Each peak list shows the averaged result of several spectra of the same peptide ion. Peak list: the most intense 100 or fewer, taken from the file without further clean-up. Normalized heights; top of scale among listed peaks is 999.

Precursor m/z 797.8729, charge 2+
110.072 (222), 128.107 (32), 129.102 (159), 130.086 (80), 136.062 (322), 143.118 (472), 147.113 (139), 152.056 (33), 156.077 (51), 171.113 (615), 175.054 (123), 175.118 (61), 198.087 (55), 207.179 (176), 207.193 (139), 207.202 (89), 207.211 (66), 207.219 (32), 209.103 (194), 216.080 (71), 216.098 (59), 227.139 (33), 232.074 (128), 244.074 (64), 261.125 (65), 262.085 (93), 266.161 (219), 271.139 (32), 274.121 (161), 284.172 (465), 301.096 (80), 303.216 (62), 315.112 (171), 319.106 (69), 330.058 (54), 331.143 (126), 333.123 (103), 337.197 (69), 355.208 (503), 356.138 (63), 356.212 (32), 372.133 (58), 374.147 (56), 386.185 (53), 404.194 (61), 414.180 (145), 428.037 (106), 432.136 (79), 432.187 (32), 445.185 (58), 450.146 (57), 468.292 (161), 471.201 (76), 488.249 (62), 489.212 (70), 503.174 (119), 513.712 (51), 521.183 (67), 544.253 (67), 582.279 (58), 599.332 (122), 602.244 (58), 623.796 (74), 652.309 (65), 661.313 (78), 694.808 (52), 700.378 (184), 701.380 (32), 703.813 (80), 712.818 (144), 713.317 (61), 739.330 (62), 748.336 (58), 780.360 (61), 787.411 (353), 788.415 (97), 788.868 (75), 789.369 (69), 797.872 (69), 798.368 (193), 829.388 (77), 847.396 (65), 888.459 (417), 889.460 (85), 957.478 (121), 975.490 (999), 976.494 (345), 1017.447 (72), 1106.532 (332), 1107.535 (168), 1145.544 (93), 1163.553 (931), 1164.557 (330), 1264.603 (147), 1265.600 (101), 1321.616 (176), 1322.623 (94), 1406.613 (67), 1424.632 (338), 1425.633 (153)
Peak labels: y1+ +K 147.113; y2+ +H 284.172; y3+ +A 355.208; y4+ +I 468.292; y5+ +M 599.332; y6+ +T 700.378; y7+ +S 787.411; y8+ +T 888.459; y9+ +S 975.490; y9++ 488.249; y10+ +M 1106.532; y11+ +G 1163.553; y11++ 582.279; y12+ +T 1264.603; y13+ +G 1321.616; y13++ 661.313; y14+ +C 1424.632; y14++ 712.818; y15++ +A 748.336; b2+ +VA 171.113; b3+ +C 274.121; b4+ +G 331.143; b5+ +T 432.187; b6+ +G 489.212; y1-H2O+ 129.102; y1-NH3+ 130.086; y2-H2O+ 266.161; y3-H2O+ 337.197; y9-H2O+ 957.478; y11-H2O+ 1145.544; y12-H2O++ 623.796; y13-H2O++ 652.309; y14-H2O+ 1406.613; y14-H2O++ 703.813; y15-H2O++ 739.330; b5-H2O+ 414.180; b6-H2O+ 471.201; b7-H2O+ 602.244; a2+ 143.118; a5+ 404.194; precursor-H2O++ 788.868; precursor++ 797.872; int(AC) 175.054; int(GTG-H2O) 198.087; int(AH) 209.103; int(GTG) 216.098; int(ACG) 232.074; int(CGT-H2O) 244.074; int(CGT) 262.085; int(CGTG) 319.106; int(ACGT) 333.123; immonium H 110.072; y3+ M+1 356.212; y6+ M+1 701.380; y14++ M+1 713.317; y7+ M+1 788.415; precursor-H2O++ M+1 789.369; y8+ M+1 889.460; y9+ M+1 976.494; y10+ M+1 1107.535; y11+ M+1 1164.557; y12+ M+1 1265.600; y13+ M+1 1322.623; y14+ M+1 1425.633
Best hit: VACGTGMSTSTMIAHK (0.99)
PTMs: none; Molecular formula: C64H111N19O22S3; Explained intensity: 80%; Residues the ladder does not order: none

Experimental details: Material from Escherichia coli was analysed. These are HCD spectra.